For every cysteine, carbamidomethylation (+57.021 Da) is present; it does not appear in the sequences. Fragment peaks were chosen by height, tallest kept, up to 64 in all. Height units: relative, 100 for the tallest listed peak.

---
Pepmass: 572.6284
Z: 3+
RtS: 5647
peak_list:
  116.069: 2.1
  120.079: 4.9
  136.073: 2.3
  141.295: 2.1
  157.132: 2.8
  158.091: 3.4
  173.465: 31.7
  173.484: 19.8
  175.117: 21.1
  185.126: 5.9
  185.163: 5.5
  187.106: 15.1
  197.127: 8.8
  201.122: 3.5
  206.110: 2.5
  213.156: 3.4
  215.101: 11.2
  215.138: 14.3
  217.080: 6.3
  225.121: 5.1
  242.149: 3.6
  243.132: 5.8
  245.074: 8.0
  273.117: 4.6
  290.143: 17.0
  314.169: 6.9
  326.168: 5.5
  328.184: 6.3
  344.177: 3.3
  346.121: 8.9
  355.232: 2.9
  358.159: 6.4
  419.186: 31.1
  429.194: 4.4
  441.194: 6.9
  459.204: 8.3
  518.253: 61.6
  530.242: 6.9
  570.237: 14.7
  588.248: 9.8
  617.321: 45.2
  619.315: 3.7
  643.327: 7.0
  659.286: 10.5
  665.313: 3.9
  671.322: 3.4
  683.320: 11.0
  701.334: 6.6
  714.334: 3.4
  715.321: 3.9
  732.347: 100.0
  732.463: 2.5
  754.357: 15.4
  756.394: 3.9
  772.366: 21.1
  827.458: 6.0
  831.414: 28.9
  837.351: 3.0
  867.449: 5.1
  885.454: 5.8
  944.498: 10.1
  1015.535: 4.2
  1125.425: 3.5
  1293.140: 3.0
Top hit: ELTDELALVDVVEDR (prob. 99%)
Formula: C73H122N18O29; Theoretical neutral mass: 1714.8625 Da; Explained intensity: 79%; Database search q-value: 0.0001; Measured neutral mass: 1714.863 Da; Order taken from the database: E1-L2
Fragment matches:
157.132,int LA-CO
158.091,y1-NH3
175.117,y1
185.126,int LA
187.106,int VD-CO
215.101,int VD
215.138,a2
217.080,int TD
225.121,b2-H2O
243.132,b2
245.074,int DE
273.117,y2-NH3
290.143,y2
314.169,int ELA
326.168,b3-H2O
328.184,int LVD
344.177,b3
346.121,int TDE
358.159,int DEL
419.186,y3
429.194,int DELA
441.194,b4-H2O
459.204,b4
518.253,y4
570.237,b5-H2O
588.248,b5
617.321,y5
683.320,b6-H2O
701.334,b6
714.334,y6-H2O
715.321,y6-NH3
732.347,y6
754.357,b7-H2O
772.366,b7
831.414,y7
867.449,b8-H2O
885.454,b8
944.498,y8
1015.535,y9

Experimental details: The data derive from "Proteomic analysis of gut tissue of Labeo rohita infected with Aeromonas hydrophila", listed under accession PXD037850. Organism of origin: Labeo rohita. Recorded for this sample: material: intestine tissue; treatment: vehicle (PBS injection); time: 48 hours post infection. Proteolytic enzyme: trypsin. Acquisition details: instrument Orbitrap Fusion, fragmentation HCD.